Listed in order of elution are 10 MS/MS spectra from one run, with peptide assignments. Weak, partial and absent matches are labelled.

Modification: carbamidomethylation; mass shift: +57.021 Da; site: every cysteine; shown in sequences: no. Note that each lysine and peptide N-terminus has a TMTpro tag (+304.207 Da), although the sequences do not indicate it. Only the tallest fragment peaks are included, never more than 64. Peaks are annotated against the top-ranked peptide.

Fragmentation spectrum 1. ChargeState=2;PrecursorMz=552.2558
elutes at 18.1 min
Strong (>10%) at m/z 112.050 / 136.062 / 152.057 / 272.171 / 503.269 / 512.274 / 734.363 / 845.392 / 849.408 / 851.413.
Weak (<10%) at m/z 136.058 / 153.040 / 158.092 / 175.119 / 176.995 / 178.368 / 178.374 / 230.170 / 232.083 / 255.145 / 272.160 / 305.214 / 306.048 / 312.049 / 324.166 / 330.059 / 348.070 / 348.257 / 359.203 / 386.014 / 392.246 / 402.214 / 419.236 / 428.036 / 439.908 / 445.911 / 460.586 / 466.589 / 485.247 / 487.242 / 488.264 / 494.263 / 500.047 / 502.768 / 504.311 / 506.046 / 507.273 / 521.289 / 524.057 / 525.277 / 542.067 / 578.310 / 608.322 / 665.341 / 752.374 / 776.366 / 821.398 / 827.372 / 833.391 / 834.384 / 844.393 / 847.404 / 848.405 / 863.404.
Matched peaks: 175.119 y1, 272.171 y2, 392.246 b1, 521.289 b2, 608.322 b3, 665.341 b4, 158.092 y1-NH3, 255.145 y2-NH3, 485.247 y5-H3PO4, 734.363 b5-H3PO4, 503.269 prec-H3PO4^2, 305.214 tag ion
Shortlist:
1) SESGS[+79.9663]PR (confidence 99%)

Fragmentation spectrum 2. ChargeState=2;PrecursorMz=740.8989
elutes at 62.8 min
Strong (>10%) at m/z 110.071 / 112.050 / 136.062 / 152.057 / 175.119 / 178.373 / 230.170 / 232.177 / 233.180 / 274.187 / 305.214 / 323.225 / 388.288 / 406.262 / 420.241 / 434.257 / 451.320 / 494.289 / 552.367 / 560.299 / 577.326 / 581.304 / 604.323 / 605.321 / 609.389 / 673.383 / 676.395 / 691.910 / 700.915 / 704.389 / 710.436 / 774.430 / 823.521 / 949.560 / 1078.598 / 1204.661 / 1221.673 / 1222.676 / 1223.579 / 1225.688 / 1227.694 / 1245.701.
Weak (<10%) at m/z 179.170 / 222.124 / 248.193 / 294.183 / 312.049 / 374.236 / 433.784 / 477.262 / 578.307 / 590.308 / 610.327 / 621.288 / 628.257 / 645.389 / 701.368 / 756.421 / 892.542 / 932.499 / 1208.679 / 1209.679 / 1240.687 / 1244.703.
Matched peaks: 451.320 y1, 552.367 y2, 609.389 y3, 710.436 y4, 823.521 y5, 434.257 b1, 892.542 y6-H3PO4, 949.560 y7-H3PO4, 560.299 b3-H3PO4, 673.383 b4-H3PO4, 774.430 b5-H3PO4, 932.499 b7-H3PO4, 406.262 a1, 691.910 prec-H3PO4^2, 305.214 tag ion
Shortlist:
1) EGS[+79.9663]LTGTK (confidence 98%)

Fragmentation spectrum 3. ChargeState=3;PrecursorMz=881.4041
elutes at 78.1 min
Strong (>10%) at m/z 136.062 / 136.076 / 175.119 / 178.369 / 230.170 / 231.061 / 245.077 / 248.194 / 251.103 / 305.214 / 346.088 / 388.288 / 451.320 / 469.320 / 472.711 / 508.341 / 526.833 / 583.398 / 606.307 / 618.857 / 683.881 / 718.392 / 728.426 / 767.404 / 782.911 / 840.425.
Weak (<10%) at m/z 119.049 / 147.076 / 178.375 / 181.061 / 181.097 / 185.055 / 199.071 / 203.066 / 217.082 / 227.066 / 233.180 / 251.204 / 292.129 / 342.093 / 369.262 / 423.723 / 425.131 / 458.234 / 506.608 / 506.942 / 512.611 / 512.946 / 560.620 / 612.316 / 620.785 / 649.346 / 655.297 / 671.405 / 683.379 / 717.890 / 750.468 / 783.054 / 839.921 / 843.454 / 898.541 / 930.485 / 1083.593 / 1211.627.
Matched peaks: 451.320 y1, 508.341 y2, 671.405 y3, 728.426 y4, 843.454 y5, 930.485 y6, 472.711 b5^2, 423.723 b5-H3PO4^2, 620.785 b8-H3PO4^2, 136.076 imm(Y), 305.214 tag ion
Shortlist:
1) RS[+79.9663]SNDS[+79.9663]LNSVTSSDGYGK (confidence 40%)
2) RSS[+79.9663]NDS[+79.9663]LNSVTSSDGYGK (confidence 35%)

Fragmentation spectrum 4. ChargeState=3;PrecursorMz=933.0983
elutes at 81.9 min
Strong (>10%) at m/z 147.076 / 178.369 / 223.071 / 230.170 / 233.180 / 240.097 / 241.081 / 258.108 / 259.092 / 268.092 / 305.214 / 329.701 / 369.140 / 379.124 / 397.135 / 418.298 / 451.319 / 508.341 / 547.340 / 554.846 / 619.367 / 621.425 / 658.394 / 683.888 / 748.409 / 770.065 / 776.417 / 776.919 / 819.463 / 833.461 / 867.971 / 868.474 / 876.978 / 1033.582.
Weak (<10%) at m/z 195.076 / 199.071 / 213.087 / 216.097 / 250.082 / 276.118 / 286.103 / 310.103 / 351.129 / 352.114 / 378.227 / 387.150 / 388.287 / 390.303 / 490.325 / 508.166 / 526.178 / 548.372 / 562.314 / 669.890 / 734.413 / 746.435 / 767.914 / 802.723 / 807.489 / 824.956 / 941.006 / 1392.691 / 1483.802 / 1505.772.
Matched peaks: 147.076 y1, 276.118 y2, 418.298 b1, 547.340 b2, 490.325 b3^2, 554.846 b4^2, 619.367 b5^2, 683.888 b6^2, 748.409 b7^2, 776.919 b8^2, 833.461 b9^2, 876.978 b10^2, 941.006 b11^2, 258.108 y2-H2O, 259.092 y2-NH3, 387.150 y3-H2O, 767.914 b8-H2O^2, 824.956 b9-NH3^2, 867.971 b10-H2O^2, 390.303 a1, 216.097 internal-SQ, 305.214 tag ion, 868.474 b10-H2O^2 M+1
Shortlist:
1) LEKEEEEGISQES[+79.9663]SEEEQ (confidence 55%)
2) LEKEEEEGISQESS[+79.9663]EEEQ (confidence 40%)

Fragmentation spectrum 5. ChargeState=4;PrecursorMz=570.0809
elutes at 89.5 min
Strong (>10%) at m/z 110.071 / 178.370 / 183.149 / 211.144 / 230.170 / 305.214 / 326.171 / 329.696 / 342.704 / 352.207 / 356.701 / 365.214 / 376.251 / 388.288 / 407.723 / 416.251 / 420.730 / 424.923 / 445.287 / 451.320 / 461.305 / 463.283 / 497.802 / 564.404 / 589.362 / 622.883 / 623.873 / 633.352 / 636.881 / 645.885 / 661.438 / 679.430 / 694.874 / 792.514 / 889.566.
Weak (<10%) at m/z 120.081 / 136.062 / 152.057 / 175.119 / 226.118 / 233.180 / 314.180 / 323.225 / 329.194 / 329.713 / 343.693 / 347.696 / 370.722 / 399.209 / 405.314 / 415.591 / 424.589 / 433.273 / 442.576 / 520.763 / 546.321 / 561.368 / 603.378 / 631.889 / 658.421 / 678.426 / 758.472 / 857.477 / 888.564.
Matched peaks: 451.320 y1, 564.404 y2, 679.430 y3, 792.514 y4, 889.566 y5, 445.287 y5^2, 661.438 y6^2, 376.251 b1, 463.283 b2, 694.874 b7^2, 546.321 b3-H2O, 633.352 b4-H3PO4, 645.885 b7-H3PO4^2, 326.171 internal-PLD, 658.421 internal-PQK, 758.472 internal-KPLD, 305.214 tag ion
Shortlist:
1) ASTS[+79.9663]PQKPLDLK (confidence 80%)
2) AST[+79.9663]SPQKPLDLK (confidence 15%)

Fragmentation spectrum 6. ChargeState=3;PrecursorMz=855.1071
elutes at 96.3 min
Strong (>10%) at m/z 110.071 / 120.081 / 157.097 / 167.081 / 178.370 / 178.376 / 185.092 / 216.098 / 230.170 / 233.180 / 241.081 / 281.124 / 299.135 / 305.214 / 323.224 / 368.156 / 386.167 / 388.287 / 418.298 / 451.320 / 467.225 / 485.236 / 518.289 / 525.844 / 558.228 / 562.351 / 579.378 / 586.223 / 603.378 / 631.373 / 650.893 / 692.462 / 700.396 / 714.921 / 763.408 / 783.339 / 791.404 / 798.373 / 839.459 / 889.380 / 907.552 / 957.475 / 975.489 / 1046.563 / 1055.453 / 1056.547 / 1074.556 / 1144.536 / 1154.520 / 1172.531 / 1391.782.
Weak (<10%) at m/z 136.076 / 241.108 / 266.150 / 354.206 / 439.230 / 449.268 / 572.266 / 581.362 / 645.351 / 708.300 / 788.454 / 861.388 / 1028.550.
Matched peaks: 451.320 y1, 579.378 y2, 692.462 y3, 907.552 y5, 1391.782 y10, 449.268 b2, 889.380 b5, 1172.531 b8, 562.351 y2-NH3, 518.289 b3-H3PO4, 631.373 b4-H3PO4, 791.404 b5-H3PO4, 975.489 b7-H3PO4, 1055.453 b7-H2O, 1074.556 b8-H3PO4, 1154.520 b8-H2O, 861.388 a5, 1144.536 a8, 157.097 internal-PS-CO, 167.081 internal-PS-H2O, 185.092 internal-PS, 216.098 internal-SQ, 281.124 internal-PSN-H2O, 299.135 internal-PSN, 386.167 internal-PSNS, 485.236 internal-PSNSV, 572.266 internal-PSNSVS, 305.214 tag ion
Shortlist:
1) SGS[+79.9663]LCPSVPSNSVSQLQK (confidence 98%)

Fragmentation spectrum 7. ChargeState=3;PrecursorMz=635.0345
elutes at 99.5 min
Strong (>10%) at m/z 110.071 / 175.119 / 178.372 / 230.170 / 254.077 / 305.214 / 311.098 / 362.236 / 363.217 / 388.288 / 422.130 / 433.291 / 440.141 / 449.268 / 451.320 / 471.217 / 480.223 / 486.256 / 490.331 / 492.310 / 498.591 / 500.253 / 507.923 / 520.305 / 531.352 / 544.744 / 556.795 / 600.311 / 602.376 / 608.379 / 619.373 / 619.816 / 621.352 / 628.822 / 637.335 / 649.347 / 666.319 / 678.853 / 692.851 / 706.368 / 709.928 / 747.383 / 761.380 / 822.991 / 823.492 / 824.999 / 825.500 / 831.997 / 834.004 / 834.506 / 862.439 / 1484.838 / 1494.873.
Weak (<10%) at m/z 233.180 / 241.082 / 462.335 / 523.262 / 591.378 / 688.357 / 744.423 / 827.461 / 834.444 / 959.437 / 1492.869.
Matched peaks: 175.119 y1, 744.423 y6, 433.291 b2^2, 827.461 y7-H3PO4, 531.352 b4-H3PO4^2, 621.352 b5-NH3^2, 709.928 b7-H3PO4^2, 602.376 prec-H3PO4^3, 305.214 tag ion
Shortlist:
1) KQIT[+79.9663]VEELVR (confidence 90%)

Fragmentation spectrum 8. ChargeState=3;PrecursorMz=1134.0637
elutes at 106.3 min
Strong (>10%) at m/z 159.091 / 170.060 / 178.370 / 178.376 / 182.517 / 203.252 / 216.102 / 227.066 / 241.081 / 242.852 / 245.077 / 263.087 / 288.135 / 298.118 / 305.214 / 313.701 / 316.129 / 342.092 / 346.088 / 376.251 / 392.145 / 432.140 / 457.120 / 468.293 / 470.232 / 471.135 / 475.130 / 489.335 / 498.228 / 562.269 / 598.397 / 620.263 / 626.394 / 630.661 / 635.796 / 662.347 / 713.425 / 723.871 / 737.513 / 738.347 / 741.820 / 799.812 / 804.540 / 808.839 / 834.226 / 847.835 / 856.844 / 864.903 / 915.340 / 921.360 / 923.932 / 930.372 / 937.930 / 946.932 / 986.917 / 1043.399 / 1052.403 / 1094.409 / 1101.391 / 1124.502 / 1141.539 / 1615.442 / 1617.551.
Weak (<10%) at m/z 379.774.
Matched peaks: 263.087 y2, 376.251 b1, 489.335 b2, 626.394 b3, 313.701 b3^2, 713.425 b4, 498.228 b6^2, 1124.502 b7, 620.263 b8^2, 799.812 b11^2, 1101.391 b16^2, 245.077 y2-H2O, 1141.539 b8-H3PO4, 635.796 b9-H3PO4^2, 930.372 b14-H3PO4^2, 1052.403 b16-H3PO4^2, 598.397 a3, 288.135 internal-EW-CO, 298.118 internal-EW-H2O, 316.129 internal-EW, 346.088 internal-DDD, 392.145 internal-EDF, 475.130 internal-DEDD, 159.091 imm(W), 305.214 tag ion
Shortlist:
1) AIHSS[+79.9663]DEDEDDDDEEDFEDDDEWED (confidence 95%)

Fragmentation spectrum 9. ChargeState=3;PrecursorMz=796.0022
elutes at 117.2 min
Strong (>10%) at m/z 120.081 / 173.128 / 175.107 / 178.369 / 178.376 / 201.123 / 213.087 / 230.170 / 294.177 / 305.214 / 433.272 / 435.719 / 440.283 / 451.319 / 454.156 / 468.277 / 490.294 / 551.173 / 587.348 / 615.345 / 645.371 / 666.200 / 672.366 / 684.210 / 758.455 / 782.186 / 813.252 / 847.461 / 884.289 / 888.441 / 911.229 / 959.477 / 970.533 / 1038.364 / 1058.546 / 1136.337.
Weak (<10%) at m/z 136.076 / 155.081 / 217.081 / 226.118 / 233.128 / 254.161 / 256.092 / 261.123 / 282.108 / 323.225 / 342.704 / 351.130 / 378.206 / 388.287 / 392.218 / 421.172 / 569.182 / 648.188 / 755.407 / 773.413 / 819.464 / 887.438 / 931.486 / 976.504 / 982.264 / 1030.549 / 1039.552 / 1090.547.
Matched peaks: 175.107 y2, 468.277 b1, 615.345 b2, 672.366 b3, 773.413 b4, 888.441 b5, 959.477 b6, 1058.546 b7, 755.407 b4-H2O, 440.283 a1, 587.348 a2, 931.486 a6, 1030.549 a7, 421.172 internal-FGTD, 120.081 imm(F), 136.076 imm(Y), 305.214 tag ion
Shortlist:
1) YFGTDAVPDGS[+79.9663]DDDEAATVG (confidence 70%)
2) YFGTDAVPDGSDDDEAAT[+79.9663]VG (confidence 20%)

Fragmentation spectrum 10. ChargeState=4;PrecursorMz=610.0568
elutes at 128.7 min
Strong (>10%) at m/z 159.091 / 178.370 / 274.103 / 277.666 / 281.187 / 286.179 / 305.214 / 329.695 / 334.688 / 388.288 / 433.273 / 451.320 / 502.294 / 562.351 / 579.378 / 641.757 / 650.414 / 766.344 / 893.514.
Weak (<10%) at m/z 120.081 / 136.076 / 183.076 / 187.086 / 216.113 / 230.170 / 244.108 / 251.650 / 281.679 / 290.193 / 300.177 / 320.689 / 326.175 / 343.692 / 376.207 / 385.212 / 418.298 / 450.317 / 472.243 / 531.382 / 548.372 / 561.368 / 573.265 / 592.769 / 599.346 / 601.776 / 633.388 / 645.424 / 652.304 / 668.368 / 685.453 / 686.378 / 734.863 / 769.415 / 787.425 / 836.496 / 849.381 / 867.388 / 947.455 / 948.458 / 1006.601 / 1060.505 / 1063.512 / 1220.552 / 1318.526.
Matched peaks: 451.320 y1, 579.378 y2, 290.193 y2^2, 650.414 y3, 836.496 y4, 893.514 y5, 1006.601 y6, 433.273 b1, 1318.526 b9, 561.368 y2-H2O, 562.351 y2-NH3, 281.679 y2-NH3^2, 633.388 y3-NH3, 502.294 b2-H3PO4, 599.346 b3-H3PO4, 686.378 b4-H3PO4, 766.344 b4-H2O, 787.425 b5-H3PO4, 867.388 b5-H2O, 947.455 b6-H3PO4, 1220.552 b9-H3PO4, 216.113 internal-GW-CO, 244.108 internal-GW, 274.103 internal-SEG, 159.091 imm(W), 305.214 tag ion, 948.458 b6-H3PO4 M+1
Shortlist:
1) QS[+79.9663]PSTCSEGLLGWAQK (confidence 99%)

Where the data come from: Species: Mus musculus. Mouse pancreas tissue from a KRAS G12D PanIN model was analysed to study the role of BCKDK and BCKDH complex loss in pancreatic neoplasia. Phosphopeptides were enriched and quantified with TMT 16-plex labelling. Sample conditions: material: pancreas tissue; extract: phosphopeptide enrichment (Fe-NTA). The digesting enzyme was trypsin. Instrument: Orbitrap Fusion Lumos, HCD.